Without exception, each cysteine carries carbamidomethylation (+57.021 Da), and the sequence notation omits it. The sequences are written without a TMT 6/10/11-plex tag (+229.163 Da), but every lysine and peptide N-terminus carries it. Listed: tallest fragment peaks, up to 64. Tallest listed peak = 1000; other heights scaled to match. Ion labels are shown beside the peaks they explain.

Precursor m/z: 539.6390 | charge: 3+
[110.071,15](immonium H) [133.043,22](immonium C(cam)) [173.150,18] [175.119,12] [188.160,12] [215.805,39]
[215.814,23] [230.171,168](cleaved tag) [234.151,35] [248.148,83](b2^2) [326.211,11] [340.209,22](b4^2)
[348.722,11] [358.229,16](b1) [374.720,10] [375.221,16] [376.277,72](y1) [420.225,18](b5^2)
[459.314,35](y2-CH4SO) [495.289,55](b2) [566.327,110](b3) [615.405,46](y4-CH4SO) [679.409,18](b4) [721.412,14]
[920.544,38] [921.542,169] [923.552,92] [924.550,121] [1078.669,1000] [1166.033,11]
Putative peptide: QHALCVGVM[Oxidation]K
Estimated probability: 99%
Alternative assignments: none close
Mods: oxidation on M9 | Formula: C64[13C]8H123N17[15N]2O18S2 | Precursor error: +0.5 ppm | Matched intensity: 29% | Measured neutral mass: 1615.895 Da | Residues the ladder does not order: V6-M9

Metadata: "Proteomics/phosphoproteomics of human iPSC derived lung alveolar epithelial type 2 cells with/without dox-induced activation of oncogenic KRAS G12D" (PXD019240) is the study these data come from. Source organism: Homo sapiens. Sample conditions: strain: iPSC line with NKX2-1 GFP and SFTPC tdTomato reporters; material: iPSC-derived alveolar epithelial type 2 cells; genotype: doxycycline-inducible KRAS G12D in AAVS1; extract: whole proteome; tmt mix: doxycycline vs vehicle. Digestion enzyme: trypsin. Data were collected on Q Exactive HF-X. Fragment peaks have been charge-reduced to 1+ wherever their charge could be determined.